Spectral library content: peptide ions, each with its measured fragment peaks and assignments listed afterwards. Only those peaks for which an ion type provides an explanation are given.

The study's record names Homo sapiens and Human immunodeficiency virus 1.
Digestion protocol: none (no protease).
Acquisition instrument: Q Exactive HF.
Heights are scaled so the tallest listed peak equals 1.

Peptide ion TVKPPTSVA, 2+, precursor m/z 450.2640
72.081 / 1.00 [imm(V)]
173.128 / 0.56 [a_2]
70.065 / 0.19 [imm(P)]
201.124 / 0.15 [b_2]
84.081 / 0.15 [imm(K-NH3)]
693.393 / 0.14 [b_7-H2O]
189.123 / 0.08 [y_2]
699.404 / 0.08 [y_7]
90.055 / 0.08 [y_1]
711.403 / 0.07 [b_7]
74.060 / 0.07 [a_1]
571.309 / 0.07 [y_6]
187.108 / 0.07 [internal SV]
159.113 / 0.05 [internal SV-CO]
296.161 / 0.03 [internal PPT]
383.192 / 0.03 [internal PPTS]
278.150 / 0.02 [internal PPT-H2O]
606.360 / 0.02 [b_6-H2O]
How sure: very strong

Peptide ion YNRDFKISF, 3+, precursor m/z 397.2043
136.076 / 1.00 [imm(Y)]
120.081 / 0.83 [imm(F)]
86.096 / 0.52 [imm(L/I)]
1026.536 / 0.52 [y_8]
166.086 / 0.38 [y_1]
253.118 / 0.34 [y_2]
919.478 / 0.17 [b_7-H2O]
84.081 / 0.15 [imm(K-NH3)]
547.299 / 0.15 [internal RDFK]
696.310 / 0.12 [b_5]
824.405 / 0.12 [b_6]
386.178 / 0.08 [internal NRD]
668.316 / 0.08 [a_5]
1024.521 / 0.08 [b_8]
912.493 / 0.08 [y_7]
549.242 / 0.07 [b_4]
201.124 / 0.07 [internal IS]
937.489 / 0.06 [b_7]
533.247 / 0.06 [internal NRDF]
494.297 / 0.06 [y_4]
679.283 / 0.06 [b_5-NH3]
How sure: very strong

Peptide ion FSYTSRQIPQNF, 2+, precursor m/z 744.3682
983.495 / 1.00 [b_8]
955.500 / 0.71 [a_8]
505.241 / 0.57 [y_4]
226.119 / 0.43 [internal PQ]
136.076 / 0.25 [imm(Y)]
120.081 / 0.24 [imm(F)]
870.411 / 0.23 [b_7]
340.162 / 0.18 [internal PQN]
488.214 / 0.18 [y_4-NH3]
1208.608 / 0.13 [b_10]
280.129 / 0.10 [y_2]
1090.566 / 0.08 [y_9]
263.103 / 0.08 [y_2-NH3]
207.113 / 0.07 [a_2]
989.518 / 0.06 [y_8]
742.350 / 0.06 [b_6]
235.108 / 0.06 [b_2]
1180.612 / 0.05 [a_10]
166.087 / 0.05 [y_1]
842.415 / 0.05 [a_7]
How sure: very strong

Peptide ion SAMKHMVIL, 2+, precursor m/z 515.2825
86.096 / 1.00 [imm(L/I)]
84.081 / 0.19 [imm(K-NH3)]
785.379 / 0.18 [b_7]
757.385 / 0.15 [a_7]
686.311 / 0.11 [b_6]
245.186 / 0.10 [y_2]
418.208 / 0.09 [b_4]
131.082 / 0.07 [a_2]
104.053 / 0.07 [imm(M)]
110.071 / 0.07 [imm(H)]
159.077 / 0.05 [b_2]
How sure: strong